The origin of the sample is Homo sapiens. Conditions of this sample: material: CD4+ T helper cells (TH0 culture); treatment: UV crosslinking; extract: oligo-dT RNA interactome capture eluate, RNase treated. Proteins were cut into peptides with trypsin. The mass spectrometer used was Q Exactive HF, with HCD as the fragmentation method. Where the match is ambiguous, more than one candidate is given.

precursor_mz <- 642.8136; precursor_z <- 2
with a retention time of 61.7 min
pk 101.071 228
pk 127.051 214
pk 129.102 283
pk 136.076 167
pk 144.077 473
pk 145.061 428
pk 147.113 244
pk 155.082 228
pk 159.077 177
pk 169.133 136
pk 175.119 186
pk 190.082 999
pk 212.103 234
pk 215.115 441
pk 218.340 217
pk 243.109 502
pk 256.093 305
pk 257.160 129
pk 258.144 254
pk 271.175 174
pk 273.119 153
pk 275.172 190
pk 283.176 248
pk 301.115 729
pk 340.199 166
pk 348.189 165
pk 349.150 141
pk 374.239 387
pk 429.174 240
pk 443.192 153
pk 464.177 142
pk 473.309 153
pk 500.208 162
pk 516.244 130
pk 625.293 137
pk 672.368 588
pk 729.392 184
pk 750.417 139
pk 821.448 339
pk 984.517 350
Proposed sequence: [+57.0215]-DQYANYVVQK
Conf.: about even, 60%
Other candidates: D[+57.0215]QYANYVVQK [less likely, 15%]
Positional isomers that this scan does not fully resolve.
Neutral mass: 1283.613 Da
Peak labels, assuming the first: 301.12 (b2), 145.06 (a1), 374.24 (y3), 984.52 (y8), 821.45 (y7), 129.10 (y1-H2O), 258.14 (y2-NH3), 147.11 (y1), 101.07 (Imm-Q), 275.17 (y2), 136.08 (Imm-Y), 273.12 (a2), 473.31 (y4), 464.18 (b3), 349.15 (internal-YAN), 750.42 (y6), 257.16 (y2-H2O)